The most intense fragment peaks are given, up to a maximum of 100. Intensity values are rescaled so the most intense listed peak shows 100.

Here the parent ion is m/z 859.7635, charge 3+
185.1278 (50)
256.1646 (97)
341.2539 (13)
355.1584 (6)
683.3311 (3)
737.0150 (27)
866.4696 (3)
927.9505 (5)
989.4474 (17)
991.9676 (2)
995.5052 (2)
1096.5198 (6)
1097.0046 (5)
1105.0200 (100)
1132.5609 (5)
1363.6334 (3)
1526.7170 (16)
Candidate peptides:
1. LAALPEQTQVYC[Carbamidomethyl]AHEYTLSNLR - 0.90
Calculated mass: 2576.2693 Da; Mass error: -0.3 ppm; Cleavages seen: 10 of 21; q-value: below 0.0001; Species: Pseudomonas putida; Order not shown by the fragments: L1-A2, P5-E6, T8-V10, C12-A13, Y16-R22
Ion assignments: 185.1278 b2 | 256.1646 b3 | 355.1584 internal PEQ | 683.3311 internal PEQTQV | 866.4696 y7 | 927.9505 y15++ | 991.9676 y16++ | 995.5052 y8 | 1096.5198 y18-NH3++ | 1105.0200 y18++ | 1132.5609 y9 | 1363.6334 y11 | 1526.7170 y12

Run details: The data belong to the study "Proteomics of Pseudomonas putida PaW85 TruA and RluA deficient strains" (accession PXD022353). Material from Pseudomonas putida KT2440 was analysed. Sample conditions: strain: PaW85 (KT2440 isogenic); material: whole cells; genotype: wild type; medium: M9 glucose + casamino acids; time: mid-log phase. enzyme=trypsin. MS/MS acquired on LTQ Orbitrap XL.